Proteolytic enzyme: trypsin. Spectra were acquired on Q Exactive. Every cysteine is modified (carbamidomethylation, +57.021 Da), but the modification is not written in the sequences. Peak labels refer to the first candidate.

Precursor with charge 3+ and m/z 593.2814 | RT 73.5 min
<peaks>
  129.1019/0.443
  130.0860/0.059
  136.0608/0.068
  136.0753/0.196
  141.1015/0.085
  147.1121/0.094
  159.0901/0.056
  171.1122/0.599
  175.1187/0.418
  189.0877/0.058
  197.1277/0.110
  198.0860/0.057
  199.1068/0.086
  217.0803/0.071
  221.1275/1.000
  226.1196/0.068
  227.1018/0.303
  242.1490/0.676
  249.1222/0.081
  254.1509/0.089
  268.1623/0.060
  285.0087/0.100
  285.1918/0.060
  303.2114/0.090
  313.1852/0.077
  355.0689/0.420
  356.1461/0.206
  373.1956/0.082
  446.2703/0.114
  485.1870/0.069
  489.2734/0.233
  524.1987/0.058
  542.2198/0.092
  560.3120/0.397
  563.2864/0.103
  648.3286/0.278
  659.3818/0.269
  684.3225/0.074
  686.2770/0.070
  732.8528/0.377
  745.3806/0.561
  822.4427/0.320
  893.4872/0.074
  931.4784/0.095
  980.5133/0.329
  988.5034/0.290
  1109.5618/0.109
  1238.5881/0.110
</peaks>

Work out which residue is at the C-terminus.
Arginine, symbol R.

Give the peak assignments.
a2+ at 221.1275; y7+ at 745.3806; y1+ at 175.1187; y10+ at 988.5034; y6+ at 648.3286; y4+ at 446.2703; y11++ at 563.2864; y9+ at 931.4784; y7++ at 373.1956; b2+ at 249.1222

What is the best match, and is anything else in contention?
  TFSDTTHGSVPSDTLGR	99%
Looks chimeric with: LGAAPEEESAYVAGEKR/3 at m/z 592.96, with b2+ at 171.1122; b3+ at 242.1490; y2+ at 303.2114; b4+ at 313.1852; y4+ at 489.2734; y5+ at 560.3120; y6+ at 659.3818; y7+ at 822.4427; y9+ at 980.5133; y10+ at 1109.5618; y11+ at 1238.5881